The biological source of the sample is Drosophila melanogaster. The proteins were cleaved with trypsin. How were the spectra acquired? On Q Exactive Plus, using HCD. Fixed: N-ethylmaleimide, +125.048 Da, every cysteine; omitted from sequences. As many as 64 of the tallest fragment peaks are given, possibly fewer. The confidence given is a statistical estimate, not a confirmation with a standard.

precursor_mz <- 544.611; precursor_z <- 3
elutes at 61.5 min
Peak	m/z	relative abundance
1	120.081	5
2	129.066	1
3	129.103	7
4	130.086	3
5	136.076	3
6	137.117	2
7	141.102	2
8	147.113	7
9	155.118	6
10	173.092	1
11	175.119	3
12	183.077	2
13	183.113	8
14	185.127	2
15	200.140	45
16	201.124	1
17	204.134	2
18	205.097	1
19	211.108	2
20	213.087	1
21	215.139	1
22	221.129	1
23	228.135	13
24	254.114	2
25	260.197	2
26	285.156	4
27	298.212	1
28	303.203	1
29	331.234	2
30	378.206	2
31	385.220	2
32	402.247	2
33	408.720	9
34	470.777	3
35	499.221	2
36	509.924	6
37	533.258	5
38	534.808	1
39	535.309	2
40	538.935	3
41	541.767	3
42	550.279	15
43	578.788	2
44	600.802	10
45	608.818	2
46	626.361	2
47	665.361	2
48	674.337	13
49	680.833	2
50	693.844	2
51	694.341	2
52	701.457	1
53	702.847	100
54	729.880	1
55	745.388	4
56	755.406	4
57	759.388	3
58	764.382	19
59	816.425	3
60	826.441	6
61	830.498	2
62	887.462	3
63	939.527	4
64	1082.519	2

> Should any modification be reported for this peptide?
No modification to report.

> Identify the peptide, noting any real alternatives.
NLGFTPADREENIR
Probability: 0.99

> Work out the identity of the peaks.
mz,ion
120.081,F immonium
175.119,y1+
200.140,a2+
205.097,int(GF)
211.108,b2-NH3+
228.135,b2+
285.156,b3+
385.220,y3-NH3+
402.247,y3+
408.720,y6++
538.935,prec-NH3+++
541.767,y9-NH3++
550.279,y9++
600.802,y10++
674.337,y11++
693.844,y12-H2O++
694.341,y12-NH3++
702.847,y12++
759.388,y13++
1082.519,y9-NH3+
Probably co-isolated: RLDIQEALK, charge 2, m/z 543.32; its peaks: y1+ 147.113, y2+ 260.197, y3+ 331.234, b5+ 626.361, b6+ 755.406, b7+ 826.441, b8+ 939.527